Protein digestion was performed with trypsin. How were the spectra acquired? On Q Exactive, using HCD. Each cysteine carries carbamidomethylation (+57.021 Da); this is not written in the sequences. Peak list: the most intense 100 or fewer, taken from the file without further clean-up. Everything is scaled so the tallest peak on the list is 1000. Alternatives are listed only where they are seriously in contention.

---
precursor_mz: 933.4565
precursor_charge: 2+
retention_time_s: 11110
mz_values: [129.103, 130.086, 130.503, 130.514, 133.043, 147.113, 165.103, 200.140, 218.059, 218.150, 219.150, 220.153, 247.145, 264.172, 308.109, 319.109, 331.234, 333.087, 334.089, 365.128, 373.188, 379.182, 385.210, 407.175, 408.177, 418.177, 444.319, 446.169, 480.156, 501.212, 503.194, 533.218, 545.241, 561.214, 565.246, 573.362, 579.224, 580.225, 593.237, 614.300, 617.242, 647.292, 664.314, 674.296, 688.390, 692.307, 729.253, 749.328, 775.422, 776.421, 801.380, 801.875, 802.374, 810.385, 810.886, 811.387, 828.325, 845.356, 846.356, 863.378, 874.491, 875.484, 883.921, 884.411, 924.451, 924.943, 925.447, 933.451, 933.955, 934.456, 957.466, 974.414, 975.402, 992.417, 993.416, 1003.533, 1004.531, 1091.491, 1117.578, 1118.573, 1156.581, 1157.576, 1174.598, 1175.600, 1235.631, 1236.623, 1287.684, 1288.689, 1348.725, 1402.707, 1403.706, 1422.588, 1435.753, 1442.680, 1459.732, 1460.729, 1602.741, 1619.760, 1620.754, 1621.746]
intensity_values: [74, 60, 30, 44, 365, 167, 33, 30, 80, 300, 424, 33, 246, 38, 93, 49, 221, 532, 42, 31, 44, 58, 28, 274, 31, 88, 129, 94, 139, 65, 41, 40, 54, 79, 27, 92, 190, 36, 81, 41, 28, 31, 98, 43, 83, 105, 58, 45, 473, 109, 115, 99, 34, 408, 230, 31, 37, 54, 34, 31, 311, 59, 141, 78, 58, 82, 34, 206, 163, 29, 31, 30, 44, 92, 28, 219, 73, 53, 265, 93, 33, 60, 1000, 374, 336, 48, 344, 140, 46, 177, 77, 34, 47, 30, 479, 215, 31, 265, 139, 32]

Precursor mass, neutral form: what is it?
The neutral mass is 1864.898 Da, from (m/z − 1.00728) × 2.

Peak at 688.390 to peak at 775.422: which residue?
Observed difference: 87.032. Matching residue: serine (S). Residue mass: 87.032.

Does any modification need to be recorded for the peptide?
No modifications to list.

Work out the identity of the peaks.
129.103 y1-H2O, 130.086 y1-NH3, 133.043 immonium C(cam), 147.113 y1, 200.140 y2-H2O, 218.059 internal-CG, 218.150 y2, 219.150 a2, 220.153 a2 iso1, 247.145 b2, 308.109 internal-FC, 331.234 y3, 333.087 internal-CGD, 334.089 internal-CGD iso1, 365.128 internal-FCG, 379.182 a3, 407.175 b3, 408.177 b3 iso1, 444.319 y4, 446.169 internal-CGDL, 480.156 internal-FCGD, 561.214 b5-H2O, 573.362 y5, 579.224 b5, 580.225 b5 iso1, 664.314 a6, 674.296 b6-H2O, 688.390 y6, 692.307 b6, 749.328 b7, 775.422 y7, 776.421 y7 iso1, 801.380 y15-H2O²⁺, 801.875 y15-H2O²⁺ iso1, 802.374 y15-H2O²⁺ iso2, 810.385 y15²⁺, 810.886 y15²⁺ iso1, 811.387 y15²⁺ iso2, 845.356 b8-H2O, 846.356 b8-H2O iso1, 863.378 b8, 874.491 y8, 883.921 y16²⁺, 924.451 precursor-H2O²⁺, 924.943 precursor-NH3²⁺, 925.447 precursor-NH3²⁺ iso1, 933.451 precursor²⁺, 933.955 precursor²⁺ iso1, 934.456 precursor²⁺ iso2, 974.414 b9-H2O, 992.417 b9, 993.416 b9 iso1, 1003.533 y9, 1004.531 y9 iso1, 1091.491 b10, 1117.578 y10, 1118.573 y10 iso1, 1156.581 y11-H2O, 1157.576 y11-NH3, 1174.598 y11, 1175.600 y11 iso1, 1287.684 y12, 1288.689 y12 iso1, 1402.707 y13, 1403.706 y13 iso1, 1422.588 b13, 1459.732 y14, 1460.729 y14 iso1, 1602.741 y15-NH3, 1619.760 y15, 1620.754 y15 iso1, 1621.746 y15 iso2

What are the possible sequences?
VFCGDLGNEVSDELLAK
Estimated confidence: secure, 99%
Not ruled out: none

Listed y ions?
y1, y2, y3, y4, y5, y6, y7, y8, y9, y10, y11, y12, y13, y14, y15 and y16.